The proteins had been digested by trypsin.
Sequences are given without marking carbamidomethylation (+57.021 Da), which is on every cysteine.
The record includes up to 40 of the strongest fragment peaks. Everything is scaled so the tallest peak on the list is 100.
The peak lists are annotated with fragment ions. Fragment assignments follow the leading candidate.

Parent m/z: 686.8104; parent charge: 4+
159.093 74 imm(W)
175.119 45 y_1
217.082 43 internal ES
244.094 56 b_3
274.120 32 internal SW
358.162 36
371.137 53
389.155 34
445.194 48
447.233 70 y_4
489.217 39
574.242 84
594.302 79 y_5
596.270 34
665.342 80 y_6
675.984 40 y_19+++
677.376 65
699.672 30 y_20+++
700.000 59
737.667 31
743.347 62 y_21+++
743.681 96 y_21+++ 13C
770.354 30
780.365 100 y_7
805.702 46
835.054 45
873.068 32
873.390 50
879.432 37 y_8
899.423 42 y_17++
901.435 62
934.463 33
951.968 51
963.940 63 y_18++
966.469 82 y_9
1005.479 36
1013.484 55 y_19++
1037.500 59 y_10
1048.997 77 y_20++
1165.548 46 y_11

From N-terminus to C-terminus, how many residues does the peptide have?
The peptide has 26 residues.

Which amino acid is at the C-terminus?
R, that is, arginine.

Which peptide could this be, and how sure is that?
GADSWMAVESHAAEHQASVN[Deamidated]AFSNAR
Certainty: firm, 99%

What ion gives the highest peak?
m/z 780.365 is y_7: the last 7 residues (NAFSNAR), charge 1+.

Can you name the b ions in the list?
b3.